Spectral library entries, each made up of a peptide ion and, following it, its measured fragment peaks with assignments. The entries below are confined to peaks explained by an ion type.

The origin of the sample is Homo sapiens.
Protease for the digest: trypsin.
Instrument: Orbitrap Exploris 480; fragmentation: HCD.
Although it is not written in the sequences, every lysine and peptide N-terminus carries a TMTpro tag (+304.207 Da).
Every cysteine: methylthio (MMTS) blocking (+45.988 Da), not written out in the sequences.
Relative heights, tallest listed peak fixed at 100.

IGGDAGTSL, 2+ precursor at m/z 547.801
141.066   6 internal GT-H2O
159.077   6 internal GT
161.092   4 internal TS-CO
171.077   13 internal TS-H2O
173.056   2 internal GD
189.087   5 internal TS
201.124   10 y2-H2O
219.134   40 y2
230.077   6 internal GGD
305.215   13 tag ion
359.194   3 y4-H2O
390.304   11 a1
418.299   32 b1
475.320   9 b2
532.342   12 b3
647.368   100 b4
690.410   5 a5
718.405   21 b5
775.427   25 b6
848.479   3 a7
858.464   5 b7-H2O
876.475   2 b7
Estimated probability: 0.99

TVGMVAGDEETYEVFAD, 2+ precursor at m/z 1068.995
120.081   37 Imm-F
136.076   54 Imm-Y
219.113   15 internal FA
237.124   21 internal TY-CO
244.093   14 internal AGD
245.078   14 internal DE
259.094   15 internal EE
265.119   22 internal TY
293.114   21 internal YE
305.216   14 tag ion
373.138   13 internal AGDE
406.263   23 b1
505.331   18 b2
562.352   27 b3
665.399   13 a4
693.394   74 b4
792.462   100 b5
863.499   54 b6
920.521   14 b7
1035.548   27 b8
1164.593   17 b9
1293.637   18 b10
1376.670   14 b11-H2O
Estimated probability: 0.99

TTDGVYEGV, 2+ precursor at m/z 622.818
118.086   16 y1
136.076   100 Imm-Y
157.097   2 y2-H2O
169.061   5 internal EG-H2O
175.108   14 y2
187.072   2 internal EG
265.118   13 internal YE-CO
286.140   4 y3-H2O
293.113   10 internal YE
305.215   9 tag ion
350.134   2 internal YEG
406.262   9 b1
489.300   2 b2-H2O
507.308   3 b2
651.363   2 a4
679.358   55 b4
750.431   27 a5
778.426   35 b5
941.492   2 b6
Estimated probability: 0.99

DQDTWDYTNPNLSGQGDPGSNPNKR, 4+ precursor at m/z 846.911
136.076   58 Imm-Y
159.092   34 Imm-W
175.119   16 y1
184.109   8 internal NP-CO
186.088   6 internal GQ
212.103   48 internal NP
302.114   14 internal WD
305.215   21 tag ion
325.187   8 internal PNL
420.242   17 b1
548.302   8 b2
578.823   6 y8-NH3++
587.336   100 y8++
663.327   35 b3
673.367   9 y10++
746.366   11 b4-H2O
764.375   41 b4
765.904   9 y12++
809.417   19 y13++
818.516   5 y4
865.960   15 y14++
922.457   7 a5
950.453   13 b5
1065.480   44 b6
1173.668   22 y8
1228.546   6 b7
1443.642   7 b9
Estimated probability: 0.99